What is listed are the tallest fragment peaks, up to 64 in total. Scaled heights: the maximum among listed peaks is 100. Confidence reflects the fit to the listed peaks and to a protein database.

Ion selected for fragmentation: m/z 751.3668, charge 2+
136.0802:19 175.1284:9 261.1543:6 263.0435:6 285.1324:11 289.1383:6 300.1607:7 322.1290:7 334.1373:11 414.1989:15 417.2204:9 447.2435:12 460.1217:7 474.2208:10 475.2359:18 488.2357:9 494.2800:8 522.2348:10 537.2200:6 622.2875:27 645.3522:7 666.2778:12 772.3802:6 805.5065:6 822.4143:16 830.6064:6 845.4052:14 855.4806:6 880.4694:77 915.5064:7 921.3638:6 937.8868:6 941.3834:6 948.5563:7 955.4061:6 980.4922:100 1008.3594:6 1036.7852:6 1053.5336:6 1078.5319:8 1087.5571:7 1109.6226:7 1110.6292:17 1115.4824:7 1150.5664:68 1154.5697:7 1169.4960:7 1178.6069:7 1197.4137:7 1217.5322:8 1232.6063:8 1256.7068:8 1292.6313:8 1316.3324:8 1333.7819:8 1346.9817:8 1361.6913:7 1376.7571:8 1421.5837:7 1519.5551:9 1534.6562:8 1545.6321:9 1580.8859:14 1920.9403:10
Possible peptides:
* STYGLTGSIFANDR (prob. 90%)
Error: -1.2 ppm | Bonds covered: 5 of 13
Fragment annotation: b3-H2O 334.1373, y4 475.2359, y5 622.2875, y7 822.4143, b9 880.4694, y9 980.4922, y11 1150.5664

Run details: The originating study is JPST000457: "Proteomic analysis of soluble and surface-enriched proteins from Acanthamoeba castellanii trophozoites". Conditions of this sample: organism: Acanthamoeba castellanii; material: trophozoite cells; method: SDS-PAGE gel bands, nanoESI LC-MS/MS. Enzymatic digestion was performed using trypsin.